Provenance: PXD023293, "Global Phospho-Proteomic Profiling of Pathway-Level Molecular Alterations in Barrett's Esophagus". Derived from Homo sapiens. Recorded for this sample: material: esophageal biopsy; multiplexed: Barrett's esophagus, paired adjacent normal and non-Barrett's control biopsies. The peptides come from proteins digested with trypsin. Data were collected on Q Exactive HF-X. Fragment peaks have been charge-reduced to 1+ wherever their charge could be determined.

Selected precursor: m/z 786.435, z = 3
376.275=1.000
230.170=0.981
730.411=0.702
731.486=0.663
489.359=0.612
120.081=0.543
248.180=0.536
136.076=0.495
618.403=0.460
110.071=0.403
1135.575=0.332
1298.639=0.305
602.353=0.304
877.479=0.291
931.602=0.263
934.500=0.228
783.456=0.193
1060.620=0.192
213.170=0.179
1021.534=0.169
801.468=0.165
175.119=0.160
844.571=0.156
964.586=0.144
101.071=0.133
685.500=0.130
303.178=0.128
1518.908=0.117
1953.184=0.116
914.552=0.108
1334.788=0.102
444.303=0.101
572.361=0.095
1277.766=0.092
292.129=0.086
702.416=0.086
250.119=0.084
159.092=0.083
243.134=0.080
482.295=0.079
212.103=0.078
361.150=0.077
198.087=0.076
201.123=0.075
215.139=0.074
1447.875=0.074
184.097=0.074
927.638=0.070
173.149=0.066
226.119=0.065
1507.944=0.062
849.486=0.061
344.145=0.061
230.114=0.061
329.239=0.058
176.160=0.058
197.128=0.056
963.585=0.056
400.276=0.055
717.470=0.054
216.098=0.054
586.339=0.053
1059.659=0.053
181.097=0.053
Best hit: (+229.16)-IGMAQFGSNYQSIIELK(+229.16) 99%
Mods: a TMT 6/10/11-plex tag on the N-terminus and a TMT 6/10/11-plex tag on K17
Molecular formula: C101[13C]8H175N23[15N]2O30S
Calculated monoisotopic mass: 2356.2866 Da
Share of listed intensity explained: 66%
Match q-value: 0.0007
Organism: Homo sapiens
Measured neutral mass: 2356.283 Da
Order not shown by the fragments: I1-G2, M3-A4
Fragment assignments:
376.275=1.000 y1
230.170=0.981 tag ion
730.411=0.702 b5
731.486=0.663 y4
489.359=0.612 y2
120.081=0.543 imm F
248.180=0.536 ?
136.076=0.495 imm Y
618.403=0.460 y3
110.071=0.403 ?
1135.575=0.332 b9
1298.639=0.305 b10
602.353=0.304 b4
877.479=0.291 b6
931.602=0.263 y6
934.500=0.228 b7
783.456=0.193 ?
1060.620=0.192 ?
213.170=0.179 ?
1021.534=0.169 b8
801.468=0.165 ?
175.119=0.160 ?
844.571=0.156 y5
964.586=0.144 ?
101.071=0.133 imm Q
685.500=0.130 ?
303.178=0.128 ?
1518.908=0.117 ?
1953.184=0.116 ?
914.552=0.108 ?
1334.788=0.102 ?
444.303=0.101 ?
572.361=0.095 ?
1277.766=0.092 ?
292.129=0.086 int. YQ
702.416=0.086 a5
250.119=0.084 ?
159.092=0.083 ?
243.134=0.080 int. IE
482.295=0.079 ?
212.103=0.078 ?
361.150=0.077 ?
198.087=0.076 int. QS-H2O
201.123=0.075 int. SI
215.139=0.074 int. IE-CO
1447.875=0.074 ?
184.097=0.074 ?
927.638=0.070 ?
173.149=0.066 ?
226.119=0.065 ?
1507.944=0.062 ?
849.486=0.061 a6
344.145=0.061 ?
230.114=0.061 ?
329.239=0.058 ?
176.160=0.058 ?
197.128=0.056 ?
963.585=0.056 ?
400.276=0.055 b2
717.470=0.054 ?
216.098=0.054 int. QS
586.339=0.053 ?
1059.659=0.053 y7
181.097=0.053 ?